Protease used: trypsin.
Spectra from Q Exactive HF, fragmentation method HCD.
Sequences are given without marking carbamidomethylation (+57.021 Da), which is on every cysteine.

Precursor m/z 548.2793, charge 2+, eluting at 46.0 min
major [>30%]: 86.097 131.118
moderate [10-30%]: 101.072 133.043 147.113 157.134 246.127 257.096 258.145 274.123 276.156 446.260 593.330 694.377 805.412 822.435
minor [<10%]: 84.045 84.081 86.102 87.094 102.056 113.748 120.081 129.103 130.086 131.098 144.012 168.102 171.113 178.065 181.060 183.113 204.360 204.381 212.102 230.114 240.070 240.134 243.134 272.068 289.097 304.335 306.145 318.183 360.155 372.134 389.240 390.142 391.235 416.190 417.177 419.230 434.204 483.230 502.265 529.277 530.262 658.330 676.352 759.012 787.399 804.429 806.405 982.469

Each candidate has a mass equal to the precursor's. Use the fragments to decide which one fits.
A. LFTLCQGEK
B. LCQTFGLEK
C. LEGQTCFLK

Best fit: B

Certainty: confident
Fragment annotation: imm(E-H2O) = 84.045; imm(K-NH3) = 84.081; imm(L/I) = 86.097; imm(Q) = 101.072; imm(E) = 102.056; imm(F) = 120.081; y1-H2O = 129.103; y1-NH3 = 130.086; imm(C(cam)) = 133.043; y1 = 147.113; internal GL = 171.113; internal QT-H2O = 212.102; internal QT = 230.114; internal LE = 243.134; a2 = 246.127; y2-H2O = 258.145; b2 = 274.123; y2 = 276.156; internal CQ = 289.097; internal TFG = 306.145; internal FGL = 318.183; internal CQT-H2O = 372.134; y3 = 389.240; internal CQT = 390.142; internal TFGL = 419.230; internal QTFG = 434.204; y4 = 446.260; y5 = 593.330; y6 = 694.377; y7-H2O = 804.429; y7-NH3 = 805.412; y7 = 822.435; y8 = 982.469